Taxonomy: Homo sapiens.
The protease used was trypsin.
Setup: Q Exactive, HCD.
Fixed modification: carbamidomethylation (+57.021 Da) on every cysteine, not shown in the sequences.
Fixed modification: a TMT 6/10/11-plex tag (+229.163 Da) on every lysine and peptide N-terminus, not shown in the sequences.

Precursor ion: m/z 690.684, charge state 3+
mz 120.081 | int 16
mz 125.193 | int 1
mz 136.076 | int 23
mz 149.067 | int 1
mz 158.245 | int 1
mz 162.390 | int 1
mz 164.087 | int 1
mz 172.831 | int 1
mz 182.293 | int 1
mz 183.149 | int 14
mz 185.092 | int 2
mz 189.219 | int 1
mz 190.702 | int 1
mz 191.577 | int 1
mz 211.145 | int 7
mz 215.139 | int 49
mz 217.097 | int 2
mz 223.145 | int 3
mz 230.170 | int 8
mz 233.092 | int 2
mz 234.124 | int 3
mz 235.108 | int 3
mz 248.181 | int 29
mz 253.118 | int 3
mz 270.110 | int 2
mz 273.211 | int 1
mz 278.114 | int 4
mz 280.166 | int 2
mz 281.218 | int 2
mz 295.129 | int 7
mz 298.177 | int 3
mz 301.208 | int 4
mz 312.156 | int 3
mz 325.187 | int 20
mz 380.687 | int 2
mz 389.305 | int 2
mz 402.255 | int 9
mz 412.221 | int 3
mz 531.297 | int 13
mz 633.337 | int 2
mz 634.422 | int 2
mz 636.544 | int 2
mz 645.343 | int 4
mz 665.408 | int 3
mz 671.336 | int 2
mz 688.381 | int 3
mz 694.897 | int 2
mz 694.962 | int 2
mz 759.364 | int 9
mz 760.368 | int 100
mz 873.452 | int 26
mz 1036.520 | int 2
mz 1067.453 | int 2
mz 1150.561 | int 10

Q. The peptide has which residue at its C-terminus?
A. It is valine (V).

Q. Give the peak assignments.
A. 215.139 (y(2) +PV); 301.208 (b(1) +A); 402.255 (b(2) +T); 531.297 (b(3) +E); 645.343 (b(4) +N); 760.368 (b(5) +D); 873.452 (b(6) +I); 1036.520 (b(7) +Y); 1150.561 (b(8) +N); 312.156 (y(3)-NH3); 273.211 (a(1)); 183.149 (internal PL-CO); 185.092 (internal SP); 211.145 (internal PL); 217.097 (internal FS-H2O); 235.108 (internal FS); 278.114 (internal YN); 280.166 (internal SPL-H2O); 298.177 (internal SPL); 325.187 (internal PLN); 412.221 (internal SPLN); 120.081 (Imm-F); 136.076 (Imm-Y); 230.170 (tag ion)

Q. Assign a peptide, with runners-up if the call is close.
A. ATENDIYNFFSPLNPV [near certain]

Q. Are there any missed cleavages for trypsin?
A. The peptide contains none.

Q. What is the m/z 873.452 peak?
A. The m/z 873.452 peak is b(6), meaning the first 6 residues (ATENDI), charge 1+.